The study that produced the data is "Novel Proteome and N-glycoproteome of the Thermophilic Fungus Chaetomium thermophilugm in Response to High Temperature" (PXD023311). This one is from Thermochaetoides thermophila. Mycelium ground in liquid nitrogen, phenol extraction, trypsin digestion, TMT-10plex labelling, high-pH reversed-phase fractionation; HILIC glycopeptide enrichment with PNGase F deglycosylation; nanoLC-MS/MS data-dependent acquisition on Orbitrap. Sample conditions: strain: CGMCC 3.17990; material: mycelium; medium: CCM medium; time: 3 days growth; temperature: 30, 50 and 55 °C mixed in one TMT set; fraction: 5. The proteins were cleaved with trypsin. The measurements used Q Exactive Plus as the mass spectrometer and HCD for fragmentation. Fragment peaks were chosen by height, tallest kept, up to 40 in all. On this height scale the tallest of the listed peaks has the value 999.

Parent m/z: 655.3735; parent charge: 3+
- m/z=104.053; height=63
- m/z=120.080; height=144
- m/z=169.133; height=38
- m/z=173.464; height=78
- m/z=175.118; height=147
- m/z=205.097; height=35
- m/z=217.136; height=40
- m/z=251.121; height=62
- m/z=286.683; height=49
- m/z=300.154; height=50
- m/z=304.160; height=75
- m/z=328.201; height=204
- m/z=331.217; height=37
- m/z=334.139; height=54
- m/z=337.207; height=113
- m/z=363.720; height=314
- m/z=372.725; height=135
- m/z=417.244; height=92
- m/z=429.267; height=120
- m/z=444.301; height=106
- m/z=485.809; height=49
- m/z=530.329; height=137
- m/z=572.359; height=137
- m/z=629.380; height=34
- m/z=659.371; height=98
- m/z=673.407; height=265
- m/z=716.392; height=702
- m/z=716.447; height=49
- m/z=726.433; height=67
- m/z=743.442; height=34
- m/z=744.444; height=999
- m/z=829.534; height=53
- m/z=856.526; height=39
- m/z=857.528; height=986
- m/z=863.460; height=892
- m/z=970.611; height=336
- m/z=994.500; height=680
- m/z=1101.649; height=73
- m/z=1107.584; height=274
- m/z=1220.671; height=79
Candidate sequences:
1. (+229.16)-TIQTALLMFGELIER - high, 99%
Calculated monoisotopic mass: 1963.1015 Da; Error: -1.5 ppm; Bonds covered: 14 of 14; Protein match: Phosphoglycerate mutase-like protein (CTHT_0045550, G0S9E4); Position in protein: 55-69; Organism: Chaetomium thermophilum; Measured neutral mass: 1963.099 Da; Order not shown by the fragments: none
Ion assignments:
- m/z=104.053; height=63; id=M immonium
- m/z=120.080; height=144; id=F immonium
- m/z=169.133; height=38; id=unassigned
- m/z=173.464; height=78; id=unassigned
- m/z=175.118; height=147; id=y(1)
- m/z=205.097; height=35; id=int. FG
- m/z=217.136; height=40; id=unassigned
- m/z=251.121; height=62; id=unassigned
- m/z=286.683; height=49; id=unassigned
- m/z=300.154; height=50; id=int. GEL
- m/z=304.160; height=75; id=y(2)
- m/z=328.201; height=204; id=unassigned
- m/z=331.217; height=37; id=b(1)
- m/z=334.139; height=54; id=int. FGE
- m/z=337.207; height=113; id=unassigned
- m/z=363.720; height=314; id=unassigned
- m/z=372.725; height=135; id=unassigned
- m/z=417.244; height=92; id=y(3)
- m/z=429.267; height=120; id=unassigned
- m/z=444.301; height=106; id=b(2)
- m/z=485.809; height=49; id=unassigned
- m/z=530.329; height=137; id=y(4)
- m/z=572.359; height=137; id=b(3)
- m/z=629.380; height=34; id=unassigned
- m/z=659.371; height=98; id=y(5)
- m/z=673.407; height=265; id=b(4)
- m/z=716.392; height=702; id=y(6)
- m/z=716.447; height=49; id=a(5)
- m/z=726.433; height=67; id=b(5)-H2O
- m/z=743.442; height=34; id=unassigned
- m/z=744.444; height=999; id=b(5)
- m/z=829.534; height=53; id=a(6)
- m/z=856.526; height=39; id=unassigned
- m/z=857.528; height=986; id=b(6)
- m/z=863.460; height=892; id=y(7)
- m/z=970.611; height=336; id=b(7)
- m/z=994.500; height=680; id=y(8)
- m/z=1101.649; height=73; id=b(8)
- m/z=1107.584; height=274; id=y(9)
- m/z=1220.671; height=79; id=y(10)